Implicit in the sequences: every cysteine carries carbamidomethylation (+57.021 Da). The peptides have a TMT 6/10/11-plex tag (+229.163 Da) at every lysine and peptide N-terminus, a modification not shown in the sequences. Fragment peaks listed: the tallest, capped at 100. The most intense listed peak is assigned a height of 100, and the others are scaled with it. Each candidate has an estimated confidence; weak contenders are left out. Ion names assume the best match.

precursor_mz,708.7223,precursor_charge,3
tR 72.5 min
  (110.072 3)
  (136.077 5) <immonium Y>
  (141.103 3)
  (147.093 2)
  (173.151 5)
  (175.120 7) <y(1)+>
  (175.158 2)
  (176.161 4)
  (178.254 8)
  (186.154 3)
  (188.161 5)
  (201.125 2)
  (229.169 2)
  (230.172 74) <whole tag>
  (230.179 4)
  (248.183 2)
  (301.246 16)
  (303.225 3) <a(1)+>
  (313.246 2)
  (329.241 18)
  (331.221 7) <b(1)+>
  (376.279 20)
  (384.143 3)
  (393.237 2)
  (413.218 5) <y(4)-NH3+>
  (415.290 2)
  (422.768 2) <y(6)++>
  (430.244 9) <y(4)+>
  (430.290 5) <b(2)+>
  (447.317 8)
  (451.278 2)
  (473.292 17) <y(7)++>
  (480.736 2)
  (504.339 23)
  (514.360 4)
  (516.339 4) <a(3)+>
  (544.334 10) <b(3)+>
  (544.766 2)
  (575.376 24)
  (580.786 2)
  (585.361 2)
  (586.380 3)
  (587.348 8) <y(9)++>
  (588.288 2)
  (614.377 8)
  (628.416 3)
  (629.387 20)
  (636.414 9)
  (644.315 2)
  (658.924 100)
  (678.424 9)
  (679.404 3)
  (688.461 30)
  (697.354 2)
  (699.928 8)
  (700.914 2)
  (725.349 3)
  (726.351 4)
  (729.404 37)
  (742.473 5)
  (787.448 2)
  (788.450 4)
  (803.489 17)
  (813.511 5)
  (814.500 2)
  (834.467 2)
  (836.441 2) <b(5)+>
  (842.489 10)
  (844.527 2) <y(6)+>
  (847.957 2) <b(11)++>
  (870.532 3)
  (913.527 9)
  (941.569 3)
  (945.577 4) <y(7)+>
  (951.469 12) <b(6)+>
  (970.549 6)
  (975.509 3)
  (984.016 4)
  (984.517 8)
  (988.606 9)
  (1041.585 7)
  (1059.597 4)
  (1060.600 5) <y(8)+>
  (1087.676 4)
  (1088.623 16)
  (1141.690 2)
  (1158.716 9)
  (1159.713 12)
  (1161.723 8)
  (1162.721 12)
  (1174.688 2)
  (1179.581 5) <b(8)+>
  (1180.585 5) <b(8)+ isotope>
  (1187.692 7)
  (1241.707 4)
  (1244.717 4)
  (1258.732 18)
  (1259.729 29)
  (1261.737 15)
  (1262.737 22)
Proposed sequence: TVNYEDLDTGKPGTR (confidence 90%)
PTMs: only the fixed ones | Theoretical neutral mass: 2123.1264 Da | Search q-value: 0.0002 | Protein: Ethanolamine utilization protein EutQ (Dhaf_4894, B8G0F2) | Position in protein: 118-132 | Observed mass: 2123.145 Da

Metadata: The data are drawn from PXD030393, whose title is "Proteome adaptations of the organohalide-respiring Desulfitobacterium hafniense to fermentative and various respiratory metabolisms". Source species: Desulfitobacterium hafniense DCB-2. Sample details: strain: DCB-2; material: cells; extract: OFF-Gel peptide fraction; fraction: 02. Peptides were generated by digestion with trypsin. Peptides were fragmented with HCD and the spectra were recorded on Orbitrap Fusion Lumos.